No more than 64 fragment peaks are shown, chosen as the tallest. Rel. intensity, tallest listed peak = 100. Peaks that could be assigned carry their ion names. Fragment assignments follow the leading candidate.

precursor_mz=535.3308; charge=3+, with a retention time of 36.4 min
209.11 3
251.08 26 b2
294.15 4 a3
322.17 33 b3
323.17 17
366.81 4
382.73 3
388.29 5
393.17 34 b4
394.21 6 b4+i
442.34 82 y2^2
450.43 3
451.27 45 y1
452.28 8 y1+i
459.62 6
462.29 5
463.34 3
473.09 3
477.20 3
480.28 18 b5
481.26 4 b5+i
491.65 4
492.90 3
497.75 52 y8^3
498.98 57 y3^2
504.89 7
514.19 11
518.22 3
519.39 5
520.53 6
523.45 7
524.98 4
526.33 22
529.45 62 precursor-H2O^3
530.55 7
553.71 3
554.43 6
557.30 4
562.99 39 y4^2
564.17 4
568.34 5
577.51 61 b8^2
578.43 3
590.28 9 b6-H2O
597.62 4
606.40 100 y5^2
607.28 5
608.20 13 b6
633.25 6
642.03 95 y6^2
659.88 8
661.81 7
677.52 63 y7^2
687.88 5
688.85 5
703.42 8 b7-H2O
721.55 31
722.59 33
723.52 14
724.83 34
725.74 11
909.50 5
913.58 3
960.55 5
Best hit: (ac)-AHAASQLK(tmtpro)K(tmtpro)
Probability: 99%
Alternative assignments: nothing close
Precursor error: +0.2 ppm | Share of listed intensity explained: 71% | Bond coverage: 8 of 8 | Source protein: Ankyrin-3 (ANK3, Q12955) | Location: 2-10 | Protein's organism: Homo sapiens | Order not shown by the fragments: none

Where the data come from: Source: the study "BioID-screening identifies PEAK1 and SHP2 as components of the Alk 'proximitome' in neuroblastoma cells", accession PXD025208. organism=Homo sapiens. Experimental condition: strain: neuroblastoma cell line expressing inducible ALK-BirA*; material: cells; extract: streptavidin pull-down of biotinylated proteins. The protein sample was treated with trypsin for digestion. Acquisition details: instrument Orbitrap Fusion Lumos, fragmentation CID. MS2 resolution: low (0.5 m/z tolerance).